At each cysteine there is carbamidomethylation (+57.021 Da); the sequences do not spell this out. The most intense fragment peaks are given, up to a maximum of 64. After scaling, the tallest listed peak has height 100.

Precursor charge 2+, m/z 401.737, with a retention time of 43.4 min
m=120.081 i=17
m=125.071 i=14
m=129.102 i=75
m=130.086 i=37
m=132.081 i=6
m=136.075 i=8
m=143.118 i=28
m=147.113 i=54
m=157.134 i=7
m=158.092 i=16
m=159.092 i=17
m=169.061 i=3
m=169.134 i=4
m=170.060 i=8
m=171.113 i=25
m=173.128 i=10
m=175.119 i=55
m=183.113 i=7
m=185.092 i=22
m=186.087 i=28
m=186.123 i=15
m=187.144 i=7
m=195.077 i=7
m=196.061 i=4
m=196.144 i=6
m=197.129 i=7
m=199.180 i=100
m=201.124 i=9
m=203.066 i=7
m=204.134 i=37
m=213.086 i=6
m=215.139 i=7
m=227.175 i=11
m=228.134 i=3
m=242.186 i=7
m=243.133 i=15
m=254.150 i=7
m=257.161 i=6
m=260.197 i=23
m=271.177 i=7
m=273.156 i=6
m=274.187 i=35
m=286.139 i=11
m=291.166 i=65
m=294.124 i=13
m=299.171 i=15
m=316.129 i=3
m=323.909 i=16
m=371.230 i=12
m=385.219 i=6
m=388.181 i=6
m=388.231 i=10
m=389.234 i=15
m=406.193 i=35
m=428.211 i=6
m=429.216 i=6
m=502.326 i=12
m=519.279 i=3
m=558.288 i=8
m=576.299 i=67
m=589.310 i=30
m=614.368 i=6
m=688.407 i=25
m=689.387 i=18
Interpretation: LIGLDSGK - 99%
Chemical formula: C35H63N9O12
Intensity explained: 47%
Bonds covered: 7 of 7
Protein match: Enoate reductase, putative (TDE_2205, Q73KL3)
Protein positions: 620-627
Precursor neutral mass: 801.459 Da
Residues whose order the peaks leave open: none
Fragment matches:
129.102,y1-H2O
130.086,y1-NH3
147.113,y1
186.123,y2-H2O
199.180,a2
204.134,y2
227.175,b2
273.156,y3-H2O
286.139,GLD internal
291.166,y3
388.181,y4-H2O
406.193,y4
519.279,y5
558.288,y6-H2O
576.299,y6
689.387,y7

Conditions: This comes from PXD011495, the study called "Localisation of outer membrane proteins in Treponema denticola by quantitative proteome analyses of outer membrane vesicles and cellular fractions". Sample organism: Treponema denticola ATCC 35405. Sample conditions: strain: ATCC 35405. Digest: trypsin. Acquisition instrument: Q Exactive.